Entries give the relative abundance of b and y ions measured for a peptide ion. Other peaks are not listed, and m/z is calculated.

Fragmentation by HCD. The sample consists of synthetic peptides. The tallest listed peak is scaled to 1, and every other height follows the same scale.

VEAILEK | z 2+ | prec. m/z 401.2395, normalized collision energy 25
147.113 0.04 y1
229.118 0.40 b2
276.155 0.08 y2
300.155 0.06 b3
389.239 0.15 y3
413.239 0.01 b4
502.324 0.09 y4
573.361 1.00 y5
702.403 0.60 y6

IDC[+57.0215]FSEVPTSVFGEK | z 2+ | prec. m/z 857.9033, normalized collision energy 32
147.113 0.03 y1
229.118 0.09 b2
276.155 0.01 y2
333.177 0.08 y3
389.149 0.22 b3
432.727 0.01 y8++
480.245 0.24 y4
536.217 0.02 b4
579.314 0.06 y5
623.249 0.03 b5
666.346 0.08 y6
752.292 0.03 b6
767.393 0.04 y7
851.360 0.01 b7
864.446 1.00 y8
963.515 0.21 y9
1092.557 0.10 y10
1179.589 0.26 y11
1326.658 0.08 y12
1486.688 0.01 y13
1601.715 0.01 y14

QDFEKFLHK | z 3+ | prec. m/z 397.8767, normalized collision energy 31
142.589 0.04 y2++
147.113 0.86 y1
199.132 0.03 y3++
244.093 0.06 b2
272.666 0.12 y4++
284.172 1.00 y2
336.713 0.14 y5++
391.161 0.04 b3
397.256 0.43 y3
401.235 0.11 y6++
474.769 0.27 y7++
520.204 0.02 b4
523.259 0.14 b8++
532.282 0.15 y8++
544.324 0.70 y4
672.419 0.29 y5
801.462 0.15 y6

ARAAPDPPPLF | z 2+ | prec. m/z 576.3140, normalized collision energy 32
166.086 0.09 y1
228.146 0.01 b2
234.140 0.01 b5++
279.170 0.01 y2
291.653 0.04 b6++
299.183 0.01 b3
340.180 0.54 b7++
370.220 0.06 b4
376.223 0.06 y3
388.706 0.38 b8++
437.233 0.10 b9++
467.272 0.01 b5
473.276 0.25 y4
493.775 0.01 b10++
570.329 0.20 y5
582.299 1.00 b6
679.352 0.67 b7
776.405 0.03 b8
782.408 0.01 y7
986.542 0.06 b10